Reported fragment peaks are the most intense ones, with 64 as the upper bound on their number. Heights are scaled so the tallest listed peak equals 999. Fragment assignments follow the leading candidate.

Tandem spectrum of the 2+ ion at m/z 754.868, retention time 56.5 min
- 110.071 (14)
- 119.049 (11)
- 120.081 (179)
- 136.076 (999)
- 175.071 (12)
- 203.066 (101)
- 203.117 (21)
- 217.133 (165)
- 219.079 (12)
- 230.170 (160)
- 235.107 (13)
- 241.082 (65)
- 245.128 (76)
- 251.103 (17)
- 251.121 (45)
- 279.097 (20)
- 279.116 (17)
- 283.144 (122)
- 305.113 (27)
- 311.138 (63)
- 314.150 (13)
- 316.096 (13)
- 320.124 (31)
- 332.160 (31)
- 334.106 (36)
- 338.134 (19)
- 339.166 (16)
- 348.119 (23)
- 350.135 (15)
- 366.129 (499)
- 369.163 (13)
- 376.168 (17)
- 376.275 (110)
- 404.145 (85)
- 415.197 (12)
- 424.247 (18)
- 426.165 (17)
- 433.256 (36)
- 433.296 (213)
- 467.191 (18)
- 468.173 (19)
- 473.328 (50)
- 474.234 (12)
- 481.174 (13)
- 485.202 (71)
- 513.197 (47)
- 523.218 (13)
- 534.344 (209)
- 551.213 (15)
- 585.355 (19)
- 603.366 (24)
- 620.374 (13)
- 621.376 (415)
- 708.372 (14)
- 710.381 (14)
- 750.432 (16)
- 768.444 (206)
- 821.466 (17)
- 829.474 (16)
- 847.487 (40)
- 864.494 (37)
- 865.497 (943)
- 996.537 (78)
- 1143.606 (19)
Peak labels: 120.081 [imm F], 136.076 [imm Y], 175.071 [a2], 203.066 [b2], 217.133 [internal PF-CO], 230.170 [tag ion], 235.107 [internal FS], 245.128 [internal PF], 251.103 [internal DY-CO], 251.121 [internal FM-CO], 279.097 [internal DY], 279.116 [internal FM], 283.144 [internal YF-CO], 311.138 [internal YF], 314.150 [internal PFS-H2O], 332.160 [internal PFS], 338.134 [a3], 348.119 [b3-H2O], 366.129 [b3], 376.168 [internal FMP], 376.275 [y1], 424.247 [y6-H2O^2], 426.165 [internal DYF], 433.256 [y6^2], 433.296 [y2], 485.202 [a4], 513.197 [b4], 534.344 [y3], 603.366 [y4-H2O], 621.376 [y4], 750.432 [y5-H2O], 768.444 [y5], 847.487 [y6-H2O], 865.497 [y6], 996.537 [y7], 1143.606 [y8]
Candidates, best first:
#1 SDYFMPFSTGK(+229.16) - 0.99
Modifications: a TMT 6/10/11-plex tag on K11
Explained intensity: 89%
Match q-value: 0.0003
Observed mass: 1507.721 Da
Stretches of unproven order: S1-D2

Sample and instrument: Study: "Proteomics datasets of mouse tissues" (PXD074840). Organism: Mus musculus. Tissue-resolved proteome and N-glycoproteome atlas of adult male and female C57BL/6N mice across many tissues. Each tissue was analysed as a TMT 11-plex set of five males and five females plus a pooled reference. Sample conditions: strain: C57BL/6N; sex: male and female mixed in TMT set. Digestion enzyme: trypsin. Measured on Orbitrap Exploris 240 (HCD).